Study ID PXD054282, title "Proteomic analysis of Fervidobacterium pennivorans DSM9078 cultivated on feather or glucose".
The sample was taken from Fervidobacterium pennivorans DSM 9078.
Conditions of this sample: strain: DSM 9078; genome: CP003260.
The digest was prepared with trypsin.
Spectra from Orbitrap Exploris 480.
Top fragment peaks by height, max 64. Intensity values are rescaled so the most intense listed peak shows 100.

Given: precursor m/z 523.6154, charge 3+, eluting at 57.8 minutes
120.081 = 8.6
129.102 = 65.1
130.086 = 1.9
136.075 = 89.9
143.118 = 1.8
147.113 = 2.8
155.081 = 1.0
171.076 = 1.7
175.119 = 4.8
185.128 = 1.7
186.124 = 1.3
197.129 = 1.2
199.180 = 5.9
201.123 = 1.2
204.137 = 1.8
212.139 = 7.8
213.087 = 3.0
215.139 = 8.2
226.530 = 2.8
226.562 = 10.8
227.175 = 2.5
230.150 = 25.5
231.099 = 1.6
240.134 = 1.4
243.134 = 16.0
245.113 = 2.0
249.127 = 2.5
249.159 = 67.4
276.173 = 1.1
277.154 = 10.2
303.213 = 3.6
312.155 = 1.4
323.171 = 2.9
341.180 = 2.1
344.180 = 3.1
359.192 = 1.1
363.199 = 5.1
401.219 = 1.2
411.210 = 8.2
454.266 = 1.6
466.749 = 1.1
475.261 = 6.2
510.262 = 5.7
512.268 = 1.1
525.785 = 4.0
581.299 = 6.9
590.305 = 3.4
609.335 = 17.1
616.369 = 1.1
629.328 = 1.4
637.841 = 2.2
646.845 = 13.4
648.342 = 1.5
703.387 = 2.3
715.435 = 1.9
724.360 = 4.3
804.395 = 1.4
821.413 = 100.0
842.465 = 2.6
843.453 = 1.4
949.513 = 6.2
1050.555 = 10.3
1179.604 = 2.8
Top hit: YILETKPDVFSTR [99%]
Modified residues: none | Elemental formula: C72H113N17O22 | Monoisotopic mass: 1567.8246 Da | Error: -0.2 ppm | Explained intensity: 79% | Bond coverage: 11 of 12 | Species: Fervidobacterium pennivorans | Neutral mass: 1567.824 Da | Residues the ladder does not order: S11-T12
Interpreted peaks: y1 175.119; y3 363.199; y4 510.262; y5 609.335; y6 724.360; y7 821.413; y7^2+ 411.210; y8 949.513; y8^2+ 475.261; y9 1050.555; y9^2+ 525.785; y10 1179.604; y10^2+ 590.305; y11^2+ 646.845; y12^2+ 703.387; b2 277.154; y7-NH3 804.395; y8-NH3^2+ 466.749; y10-H2O^2+ 581.299; y11-H2O^2+ 637.841; a2 249.159; IL-CO internal 199.180; TK-H2O internal 212.139; PD internal 213.087; LE-CO internal 215.139; IL internal 227.175; TK internal 230.150; ET internal 231.099; LE internal 243.134; PDV internal 312.155; KPD internal 341.180; LET internal 344.180; ETK internal 359.192; imm F 120.081; imm Y 136.075